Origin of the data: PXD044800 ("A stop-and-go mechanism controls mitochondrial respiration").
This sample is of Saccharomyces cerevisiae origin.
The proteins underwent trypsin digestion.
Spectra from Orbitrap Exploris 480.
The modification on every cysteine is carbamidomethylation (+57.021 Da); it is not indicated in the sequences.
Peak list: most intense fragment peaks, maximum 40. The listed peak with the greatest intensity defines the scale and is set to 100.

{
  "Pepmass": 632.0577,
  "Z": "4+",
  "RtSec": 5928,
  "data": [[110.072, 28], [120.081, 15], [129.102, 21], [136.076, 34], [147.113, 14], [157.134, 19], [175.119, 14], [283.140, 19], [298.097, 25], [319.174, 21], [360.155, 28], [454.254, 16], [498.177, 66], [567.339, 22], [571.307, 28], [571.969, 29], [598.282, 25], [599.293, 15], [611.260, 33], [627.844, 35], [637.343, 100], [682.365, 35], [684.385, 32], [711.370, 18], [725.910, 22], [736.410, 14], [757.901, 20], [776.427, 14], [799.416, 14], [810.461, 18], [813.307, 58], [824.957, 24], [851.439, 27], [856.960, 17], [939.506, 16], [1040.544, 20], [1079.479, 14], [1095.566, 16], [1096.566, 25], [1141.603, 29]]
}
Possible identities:
- HCAEISDPTM(+15.99)LLTTEKDLAHAR [99%]
Monoisotopic mass: 2524.2050 Da | Precursor error: -1.3 ppm | Intensity explained: 53% | Organism: Saccharomyces cerevisiae
Explained peaks: y1 (175.119); y4 (454.254); y5 (567.339); y6 (682.365); y7 (810.461); y8 (939.506); y9 (1040.544); y10 (1141.603); y10++ (571.307); y11++ (627.844); y12++ (684.385); y13++ (757.901); y15++ (856.960); b2 (298.097); b4 (498.177); b5 (611.260); b7 (813.307); y14-H2O++ (799.416); y15-CH4SO++ (824.957); Imm-H (110.072)